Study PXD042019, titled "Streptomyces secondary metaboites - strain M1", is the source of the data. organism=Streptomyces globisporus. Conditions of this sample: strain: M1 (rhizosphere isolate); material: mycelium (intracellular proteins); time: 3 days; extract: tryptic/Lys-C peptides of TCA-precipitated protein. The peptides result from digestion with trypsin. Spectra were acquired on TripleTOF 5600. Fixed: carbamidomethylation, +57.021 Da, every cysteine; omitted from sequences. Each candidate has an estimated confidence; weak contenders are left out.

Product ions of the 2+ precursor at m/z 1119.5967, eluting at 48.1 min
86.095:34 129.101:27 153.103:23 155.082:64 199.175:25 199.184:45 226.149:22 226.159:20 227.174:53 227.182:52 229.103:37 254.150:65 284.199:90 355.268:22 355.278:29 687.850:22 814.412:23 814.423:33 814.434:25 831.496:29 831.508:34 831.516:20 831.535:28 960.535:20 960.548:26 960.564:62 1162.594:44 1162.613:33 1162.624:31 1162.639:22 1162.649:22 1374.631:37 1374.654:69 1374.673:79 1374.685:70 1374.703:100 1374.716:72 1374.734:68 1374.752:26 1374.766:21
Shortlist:
  LLGVPMPGVPDSDEPYVLIAR (0.90)
Calculated mass: 2237.1766 Da
Matched intensity: 31%
Bond coverage: 7 of 20
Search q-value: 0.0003
Neutral mass: 2237.179 Da
Residues whose order the peaks leave open: V4-M6, P7-V9, P10-D11, S12-D13, P15-R21
Matched peaks: L/I immonium (86.095), a(2) (199.184), b(2) (227.174), int. GVP (254.150), b(3) (284.199), y(12)^2 (687.850), y(15)^2 (814.423), y(7) (831.508), y(8) (960.548), y(10) (1162.613), y(12) (1374.685)